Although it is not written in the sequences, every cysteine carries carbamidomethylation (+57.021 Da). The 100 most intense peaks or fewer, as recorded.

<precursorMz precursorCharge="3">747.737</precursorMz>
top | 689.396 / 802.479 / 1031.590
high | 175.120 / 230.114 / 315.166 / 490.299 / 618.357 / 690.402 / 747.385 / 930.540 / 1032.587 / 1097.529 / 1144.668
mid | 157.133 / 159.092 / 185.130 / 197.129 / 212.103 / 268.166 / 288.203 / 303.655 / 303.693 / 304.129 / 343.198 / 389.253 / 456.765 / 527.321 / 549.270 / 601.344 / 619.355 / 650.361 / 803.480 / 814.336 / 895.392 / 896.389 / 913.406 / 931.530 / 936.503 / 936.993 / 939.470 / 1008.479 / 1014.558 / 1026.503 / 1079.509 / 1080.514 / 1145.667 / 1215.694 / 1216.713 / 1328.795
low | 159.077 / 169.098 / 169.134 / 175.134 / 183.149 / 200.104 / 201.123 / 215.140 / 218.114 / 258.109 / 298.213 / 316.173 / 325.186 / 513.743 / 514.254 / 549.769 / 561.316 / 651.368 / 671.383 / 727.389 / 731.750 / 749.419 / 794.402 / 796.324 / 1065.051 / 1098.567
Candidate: ASYGSSNFVLAITQLAQTTLR
Confidence in the match: toss-up, 50%
Next best: ASYGSSNFVIAITQLAQTTLR, toss-up, 50%
The I/L forms fit the peaks equally well.
Neutral mass: 2240.189 Da
Explained peaks for the leading candidate: [(157.133, "int. LA-CO"), (159.077, "b2+"), (175.120, "y1+"), (185.130, "int. LA"), (197.129, "int. IT-H2O"), (200.104, "int. AQ"), (212.103, "int. TQ-H2O"), (215.140, "int. IT"), (230.114, "int. TQ"), (288.203, "y2+"), (298.213, "int. LAI"), (304.129, "b3-H2O+"), (325.186, "int. ITQ-H2O"), (343.198, "int. ITQ"), (389.253, "y3+"), (456.765, "y8-H2O++"), (490.299, "y4+"), (618.357, "y5+"), (619.355, "y5+ isotope"), (671.383, "y6-H2O+"), (689.396, "y6+"), (690.402, "y6+ isotope"), (796.324, "b8-H2O+"), (802.479, "y7+"), (803.480, "y7+ isotope"), (814.336, "b8+"), (895.392, "b9-H2O+"), (896.389, "b9-H2O+ isotope"), (913.406, "b9+"), (930.540, "y8+"), (1008.479, "b10-H2O+"), (1014.558, "y9-NH3+"), (1026.503, "b10+"), (1031.590, "y9+"), (1032.587, "y9+ isotope"), (1079.509, "b11-H2O+"), (1080.514, "b11-H2O+ isotope"), (1097.529, "b11+"), (1144.668, "y10+"), (1145.667, "y10+ isotope"), (1215.694, "y11+"), (1328.795, "y12+")]

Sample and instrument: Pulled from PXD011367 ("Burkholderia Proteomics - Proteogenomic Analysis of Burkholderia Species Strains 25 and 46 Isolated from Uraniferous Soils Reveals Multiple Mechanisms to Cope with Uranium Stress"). Sample organism: Burkholderia sp. H5.7(2011). Conditions of this sample: strain: SRS-46; genome: SAMN08567954; material: cells; treatment: untreated (no uranium); dose: 0 µM uranium; time: 1 day; medium: 4 M medium with 0.04% yeast extract. Digestion enzyme: trypsin. The mass spectrometer used for acquisition was Q Exactive.